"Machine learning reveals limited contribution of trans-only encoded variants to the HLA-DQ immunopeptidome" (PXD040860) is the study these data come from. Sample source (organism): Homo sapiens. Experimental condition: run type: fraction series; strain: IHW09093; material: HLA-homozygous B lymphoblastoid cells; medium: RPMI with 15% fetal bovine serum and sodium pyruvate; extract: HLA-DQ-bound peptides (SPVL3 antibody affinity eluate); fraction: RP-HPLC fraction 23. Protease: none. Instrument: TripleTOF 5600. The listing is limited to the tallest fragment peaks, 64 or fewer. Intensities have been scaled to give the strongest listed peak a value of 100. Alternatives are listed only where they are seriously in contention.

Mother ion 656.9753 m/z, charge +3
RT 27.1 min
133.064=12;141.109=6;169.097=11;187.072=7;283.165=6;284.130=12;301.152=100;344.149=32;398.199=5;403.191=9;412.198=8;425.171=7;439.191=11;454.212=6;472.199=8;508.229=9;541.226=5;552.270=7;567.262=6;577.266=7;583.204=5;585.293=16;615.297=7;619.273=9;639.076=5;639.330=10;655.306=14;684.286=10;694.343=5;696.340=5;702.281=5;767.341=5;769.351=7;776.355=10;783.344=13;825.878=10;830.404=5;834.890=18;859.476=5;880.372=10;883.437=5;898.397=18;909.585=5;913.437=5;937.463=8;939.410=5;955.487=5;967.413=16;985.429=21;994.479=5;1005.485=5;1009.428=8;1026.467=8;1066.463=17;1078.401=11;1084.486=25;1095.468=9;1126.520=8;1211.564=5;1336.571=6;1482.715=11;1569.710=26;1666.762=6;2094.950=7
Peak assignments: y1 133.064, y3 301.152, b3 344.149, b5 585.293, b8 1005.485, b14 1569.710, b15++ 834.890, y2-NH3 187.072, y3-NH3 284.130, y7-H2O 655.306, y11-NH3 1084.486, b14-H2O++ 776.355, b15-H2O++ 825.878, QPW internal 412.198
Candidate sequences: {"LDDLQPWHSFGADSVPAN": 0.90}
PTMs: none | Elemental formula: C88H125N23O29 | Bond coverage: 6 of 17 | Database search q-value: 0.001 | From protein: Amyloid-beta precursor protein (APP, P05067) | Observed mass: 1967.904 Da